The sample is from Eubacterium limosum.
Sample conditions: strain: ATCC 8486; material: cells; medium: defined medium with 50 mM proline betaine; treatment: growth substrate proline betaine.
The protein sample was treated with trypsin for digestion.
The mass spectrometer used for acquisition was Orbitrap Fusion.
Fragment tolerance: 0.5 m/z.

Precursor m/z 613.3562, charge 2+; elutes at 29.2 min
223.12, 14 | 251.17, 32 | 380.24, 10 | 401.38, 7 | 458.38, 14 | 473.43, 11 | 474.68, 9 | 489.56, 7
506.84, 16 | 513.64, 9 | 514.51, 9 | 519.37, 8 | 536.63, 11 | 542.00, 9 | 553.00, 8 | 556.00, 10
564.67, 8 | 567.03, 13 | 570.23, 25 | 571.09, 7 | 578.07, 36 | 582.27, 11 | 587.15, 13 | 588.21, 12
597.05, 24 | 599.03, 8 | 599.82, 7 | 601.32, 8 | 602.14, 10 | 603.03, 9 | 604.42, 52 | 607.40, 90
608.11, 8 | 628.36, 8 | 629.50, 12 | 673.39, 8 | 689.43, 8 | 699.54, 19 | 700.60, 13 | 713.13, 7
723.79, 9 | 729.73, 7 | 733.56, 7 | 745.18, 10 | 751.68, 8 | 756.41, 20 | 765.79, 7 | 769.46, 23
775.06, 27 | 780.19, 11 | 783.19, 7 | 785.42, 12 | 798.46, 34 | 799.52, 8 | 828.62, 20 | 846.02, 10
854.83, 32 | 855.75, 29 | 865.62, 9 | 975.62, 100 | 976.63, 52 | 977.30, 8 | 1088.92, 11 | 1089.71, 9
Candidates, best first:
- HLFEQIGLIR: confident
Calculated monoisotopic mass: 1224.6979 Da
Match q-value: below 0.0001
Source protein: Ribosomal protein uS12 methylthiotransferase RimO (rimO, A0AAC9QWS1)
Location: 282-291
Precursor neutral mass: 1224.698 Da
Ion assignments:
223.12  a2
251.17  b2
380.24  b3-18
401.38  y3
458.38  y4
604.42  prec-18^2+
699.54  y6
828.62  y7
975.62  y8
976.63  y8 isotope